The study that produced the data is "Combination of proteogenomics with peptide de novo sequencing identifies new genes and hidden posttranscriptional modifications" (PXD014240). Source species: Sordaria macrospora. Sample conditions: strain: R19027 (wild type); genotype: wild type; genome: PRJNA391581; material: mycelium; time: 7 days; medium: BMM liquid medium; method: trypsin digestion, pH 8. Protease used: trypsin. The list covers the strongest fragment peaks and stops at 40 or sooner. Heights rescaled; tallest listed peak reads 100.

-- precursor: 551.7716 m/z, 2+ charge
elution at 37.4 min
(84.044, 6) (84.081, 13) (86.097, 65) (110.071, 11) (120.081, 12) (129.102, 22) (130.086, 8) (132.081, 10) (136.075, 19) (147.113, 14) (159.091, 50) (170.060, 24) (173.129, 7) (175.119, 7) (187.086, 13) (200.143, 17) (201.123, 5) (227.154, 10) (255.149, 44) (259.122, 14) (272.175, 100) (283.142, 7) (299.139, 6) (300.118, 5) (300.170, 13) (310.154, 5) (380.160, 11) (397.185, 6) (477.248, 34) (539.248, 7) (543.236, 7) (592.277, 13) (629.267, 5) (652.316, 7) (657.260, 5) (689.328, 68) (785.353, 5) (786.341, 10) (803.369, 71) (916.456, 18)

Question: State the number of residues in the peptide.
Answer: Peptide length = 9 residues.

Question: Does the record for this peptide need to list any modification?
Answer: Yes. Reportable: carbamidomethylation on C6.

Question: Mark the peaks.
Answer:
| m/z | ion |
|---|---|
| 147.113 | y1+ +K |
| 477.248 | y4+ +C(cam)GL |
| 592.277 | y5+ +D |
| 689.328 | y6+ +P |
| 803.369 | y7+ +N |
| 916.456 | y8+ +I |
| 300.170 | b2+ +WI |
| 129.102 | y1-H2O+ |
| 130.086 | y1-NH3+ |
| 785.353 | y7-H2O+ |
| 786.341 | y7-NH3+ |
| 397.185 | b3-NH3+ |
| 272.175 | a2+ |
| 84.081 | immonium K-NH3 |
| 86.097 | immonium L/I |
| 159.091 | immonium W |

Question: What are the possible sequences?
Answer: WINPDC(cam)GLK
Estimated confidence: 0.99